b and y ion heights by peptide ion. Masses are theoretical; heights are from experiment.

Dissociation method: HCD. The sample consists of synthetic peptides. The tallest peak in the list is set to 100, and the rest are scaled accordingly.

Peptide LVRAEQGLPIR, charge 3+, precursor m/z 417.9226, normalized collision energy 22
175.119 3 y_1+
193.132 15 y_3++
213.160 2 b_2+
249.674 1 y_4++
285.174 2 b_5++
288.203 2 y_2+
349.203 5 b_6++
377.714 12 b_7++
385.256 100 y_3+
434.256 5 b_8++
498.340 4 y_4+
520.304 15 y_9++
555.361 19 y_5+
569.341 7 b_5+
569.838 10 y_10++
683.420 1 y_6+
697.399 3 b_6+
754.421 48 b_7+
867.505 6 b_8+

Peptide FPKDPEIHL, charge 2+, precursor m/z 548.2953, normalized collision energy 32
132.102 10 y_1+
245.128 15 b_2+
269.161 70 y_2+
373.223 8 b_3+
382.245 19 y_3+
426.235 23 y_7++
474.761 100 y_8++
482.748 22 b_8++
488.250 31 b_4+
608.340 83 y_5+
714.346 15 b_6+
723.367 39 y_6+
827.430 42 b_7+
851.462 38 y_7+
948.515 16 y_8+
964.489 4 b_8+

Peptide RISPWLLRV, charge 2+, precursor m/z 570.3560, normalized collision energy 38
118.086 8 y_1+
270.192 10 b_2+
274.187 7 y_2+
320.682 14 b_5++
357.224 23 b_3+
377.224 4 b_6++
387.271 9 y_3+
392.247 9 y_6++
454.277 3 b_4+
500.355 13 y_4+
511.817 28 b_8++
640.357 94 b_5+
686.435 13 y_5+
753.441 100 b_6+
783.488 41 y_6+
866.525 41 b_7+
870.520 60 y_7+
983.604 37 y_8+

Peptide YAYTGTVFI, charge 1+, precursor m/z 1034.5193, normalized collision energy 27
235.108 84 b_2+
279.170 100 y_2+
398.171 64 b_3+
499.219 84 b_4+
556.240 44 b_5+
637.356 36 y_6+
657.288 92 b_6+
756.356 96 b_7+
903.425 40 b_8+

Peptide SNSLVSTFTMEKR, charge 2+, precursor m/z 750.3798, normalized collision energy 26
175.119 7 y_1+
202.082 15 b_2+
289.114 20 b_3+
303.214 11 y_2+
402.198 22 b_4+
432.257 4 y_3+
500.250 3 y_8++
501.267 13 b_5+
549.784 9 y_9++
563.297 3 y_4+
588.299 1 b_6+
606.326 8 y_10++
649.842 20 y_11++
664.345 10 y_5+
706.864 3 y_12++
811.413 17 y_6+
912.461 21 y_7+
999.493 100 y_8+
1098.561 46 y_9+
1211.645 8 y_10+
1298.677 6 y_11+